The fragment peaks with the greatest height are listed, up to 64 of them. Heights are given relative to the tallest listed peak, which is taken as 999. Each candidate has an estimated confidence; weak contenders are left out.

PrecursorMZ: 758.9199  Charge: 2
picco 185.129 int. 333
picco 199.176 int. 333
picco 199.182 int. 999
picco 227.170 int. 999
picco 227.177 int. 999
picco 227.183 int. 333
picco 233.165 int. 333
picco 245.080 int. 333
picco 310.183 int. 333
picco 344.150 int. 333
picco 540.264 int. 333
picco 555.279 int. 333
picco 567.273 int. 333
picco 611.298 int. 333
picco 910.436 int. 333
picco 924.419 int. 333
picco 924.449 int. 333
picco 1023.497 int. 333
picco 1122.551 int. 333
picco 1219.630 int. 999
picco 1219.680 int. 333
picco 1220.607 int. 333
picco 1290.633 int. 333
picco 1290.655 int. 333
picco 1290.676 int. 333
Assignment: IIAPVVDEIAGEYK
Assignment confidence: 90%
Other candidates: n/a
Mods: none; Formula: C70H113N15O22; Monoisotopic mass: 1515.8185 Da; Precursor mass error: +4.5 ppm; Matched intensity: 48%; Cleavages seen: 6 of 13; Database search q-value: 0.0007; Source protein: Thioredoxin M-type, chloroplastic (TRXM, P23400); Location: 69-82; Protein's organism: Chlamydomonas reinhardtii; Residues the ladder does not order: D7-I9, A10-K14
Matched peaks: int. IA at 185.129; a2 at 199.182; b2 at 227.177; int. PVVDE at 540.264; y5 at 567.273; y8 at 924.419; y9 at 1023.497; y10 at 1122.551; y11 at 1219.630; y12 at 1290.655

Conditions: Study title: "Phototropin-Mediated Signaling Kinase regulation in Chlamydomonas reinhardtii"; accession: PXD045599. Organism: Chlamydomonas reinhardtii. Protein digestion was performed with trypsin. Recorded on TripleTOF 5600.